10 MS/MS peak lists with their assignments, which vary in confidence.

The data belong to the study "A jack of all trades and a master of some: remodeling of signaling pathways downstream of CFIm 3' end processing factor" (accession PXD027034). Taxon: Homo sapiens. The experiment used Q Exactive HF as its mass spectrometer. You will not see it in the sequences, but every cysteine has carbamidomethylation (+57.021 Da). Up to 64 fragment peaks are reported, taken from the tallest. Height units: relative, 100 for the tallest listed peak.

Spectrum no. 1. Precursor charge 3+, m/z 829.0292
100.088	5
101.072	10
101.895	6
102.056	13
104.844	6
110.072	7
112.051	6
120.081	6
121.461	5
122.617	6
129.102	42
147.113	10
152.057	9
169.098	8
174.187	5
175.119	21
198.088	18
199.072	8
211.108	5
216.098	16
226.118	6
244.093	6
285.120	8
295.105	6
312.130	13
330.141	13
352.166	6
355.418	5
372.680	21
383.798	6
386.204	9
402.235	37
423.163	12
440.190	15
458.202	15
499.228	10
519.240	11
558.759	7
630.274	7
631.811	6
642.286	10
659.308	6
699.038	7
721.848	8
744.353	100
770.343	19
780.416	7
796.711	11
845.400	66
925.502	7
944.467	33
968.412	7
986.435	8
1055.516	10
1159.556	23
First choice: no confident match

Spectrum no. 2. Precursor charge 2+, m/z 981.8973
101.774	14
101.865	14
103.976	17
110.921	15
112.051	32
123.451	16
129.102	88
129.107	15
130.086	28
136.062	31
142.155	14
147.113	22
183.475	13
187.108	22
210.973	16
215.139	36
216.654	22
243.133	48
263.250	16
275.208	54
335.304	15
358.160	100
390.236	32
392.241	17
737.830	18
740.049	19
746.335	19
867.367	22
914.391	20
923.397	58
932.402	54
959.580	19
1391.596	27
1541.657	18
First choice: no peptide assigned

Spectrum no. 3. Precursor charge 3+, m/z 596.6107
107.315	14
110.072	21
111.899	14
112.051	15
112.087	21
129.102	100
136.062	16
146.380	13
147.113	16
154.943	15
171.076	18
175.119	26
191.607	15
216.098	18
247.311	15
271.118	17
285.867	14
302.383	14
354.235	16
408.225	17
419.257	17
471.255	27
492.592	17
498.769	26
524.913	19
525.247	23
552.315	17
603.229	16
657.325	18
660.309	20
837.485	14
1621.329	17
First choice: no reliable match

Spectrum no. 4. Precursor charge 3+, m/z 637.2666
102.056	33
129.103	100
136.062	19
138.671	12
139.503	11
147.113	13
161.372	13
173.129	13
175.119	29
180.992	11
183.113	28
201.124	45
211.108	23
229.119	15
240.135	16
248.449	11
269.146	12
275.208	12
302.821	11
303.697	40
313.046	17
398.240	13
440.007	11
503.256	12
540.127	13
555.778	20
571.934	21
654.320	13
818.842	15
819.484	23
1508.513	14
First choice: unidentified

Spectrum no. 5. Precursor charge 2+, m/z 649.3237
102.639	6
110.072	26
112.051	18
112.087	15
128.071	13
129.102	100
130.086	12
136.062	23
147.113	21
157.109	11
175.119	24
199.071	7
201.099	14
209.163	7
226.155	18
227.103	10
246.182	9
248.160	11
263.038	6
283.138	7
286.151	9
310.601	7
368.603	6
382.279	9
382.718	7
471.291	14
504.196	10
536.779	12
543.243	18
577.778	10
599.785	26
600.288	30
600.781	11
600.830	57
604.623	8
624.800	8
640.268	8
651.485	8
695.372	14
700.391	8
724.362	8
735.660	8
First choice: no reliable match

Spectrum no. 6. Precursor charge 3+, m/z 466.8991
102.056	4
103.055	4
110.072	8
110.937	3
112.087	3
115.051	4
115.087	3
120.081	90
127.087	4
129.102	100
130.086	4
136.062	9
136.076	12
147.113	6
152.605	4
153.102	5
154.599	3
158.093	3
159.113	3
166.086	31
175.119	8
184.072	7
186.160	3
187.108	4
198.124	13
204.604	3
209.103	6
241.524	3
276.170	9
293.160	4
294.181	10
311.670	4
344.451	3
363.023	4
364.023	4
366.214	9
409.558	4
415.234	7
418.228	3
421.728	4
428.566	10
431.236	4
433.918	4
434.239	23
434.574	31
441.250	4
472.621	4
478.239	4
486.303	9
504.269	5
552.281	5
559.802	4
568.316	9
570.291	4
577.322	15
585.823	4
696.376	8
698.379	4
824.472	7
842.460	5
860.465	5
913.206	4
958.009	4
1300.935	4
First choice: none found

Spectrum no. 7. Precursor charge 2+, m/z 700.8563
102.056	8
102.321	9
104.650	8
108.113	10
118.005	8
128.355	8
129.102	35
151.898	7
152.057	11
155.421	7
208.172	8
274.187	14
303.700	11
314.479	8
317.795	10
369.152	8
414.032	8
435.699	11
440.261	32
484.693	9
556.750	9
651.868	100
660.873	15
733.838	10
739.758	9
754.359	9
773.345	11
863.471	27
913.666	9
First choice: unidentified

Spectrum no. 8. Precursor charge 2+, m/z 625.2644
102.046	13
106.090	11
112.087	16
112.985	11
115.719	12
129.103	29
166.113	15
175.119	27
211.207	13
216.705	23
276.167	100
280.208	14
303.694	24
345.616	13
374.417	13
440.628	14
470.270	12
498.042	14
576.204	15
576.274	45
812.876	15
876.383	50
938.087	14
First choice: unknown

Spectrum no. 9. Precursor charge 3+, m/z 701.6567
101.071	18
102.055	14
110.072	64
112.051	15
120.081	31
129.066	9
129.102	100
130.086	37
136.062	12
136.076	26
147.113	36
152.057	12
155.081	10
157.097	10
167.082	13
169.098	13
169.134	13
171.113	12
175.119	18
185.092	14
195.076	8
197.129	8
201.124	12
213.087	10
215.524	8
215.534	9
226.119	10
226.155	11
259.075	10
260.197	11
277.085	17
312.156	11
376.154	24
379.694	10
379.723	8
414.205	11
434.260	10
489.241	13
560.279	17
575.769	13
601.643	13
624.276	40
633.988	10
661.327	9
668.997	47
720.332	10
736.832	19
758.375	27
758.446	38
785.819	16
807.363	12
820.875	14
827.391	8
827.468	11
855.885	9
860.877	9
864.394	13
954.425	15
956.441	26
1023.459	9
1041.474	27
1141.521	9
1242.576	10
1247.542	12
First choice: SDVFRDSFSHS(+79.97)PGAVSSLK (95%)
Calculated monoisotopic mass: 2101.9470 Da
Backbone bonds with an ion: 8 of 18
Protein's organism: Homo sapiens
Order not fixed by the main ion series: S1-D6, S9-S11, P12-A14
Peak assignments: 129.102 [y1-H2O+] | 110.072 [Imm-H] | 668.997 [parent-H3PO4+++] | 624.276 [b11-H3PO4++] | 758.446 [y8+] | 130.086 [y1-NH3+] | 147.113 [y1+] | 120.081 [Imm-F] | 736.832 [b14-H3PO4++] | 101.071 [internal GA-CO] | 785.819 [b14++] | 954.425 [b8+] | 807.363 [b7+] | 171.113 [internal AV] | 201.124 [internal SL] | 1247.542 [b11-H3PO4+] | 260.197 [y2+] | 827.468 [y9-H3PO4+] | 155.081 [internal PG] | 226.119 [internal PGA] | 434.260 [y4+] | 720.332 [b6+] | 129.066 [internal GA] | 1023.459 [b9-H2O+] | 379.723 [y8++]

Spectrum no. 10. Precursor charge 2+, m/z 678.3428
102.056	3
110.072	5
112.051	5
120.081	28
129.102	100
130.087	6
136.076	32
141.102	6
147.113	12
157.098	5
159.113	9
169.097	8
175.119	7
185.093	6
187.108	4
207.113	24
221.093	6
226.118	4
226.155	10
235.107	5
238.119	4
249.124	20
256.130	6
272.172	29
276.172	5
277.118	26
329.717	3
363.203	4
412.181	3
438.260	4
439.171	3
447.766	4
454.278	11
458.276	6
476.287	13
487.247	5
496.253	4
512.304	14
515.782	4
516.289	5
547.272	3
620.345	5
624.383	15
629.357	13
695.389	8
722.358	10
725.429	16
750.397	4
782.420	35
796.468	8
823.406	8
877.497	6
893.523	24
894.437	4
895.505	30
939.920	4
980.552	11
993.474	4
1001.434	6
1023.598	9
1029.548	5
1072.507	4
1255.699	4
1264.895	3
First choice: unassigned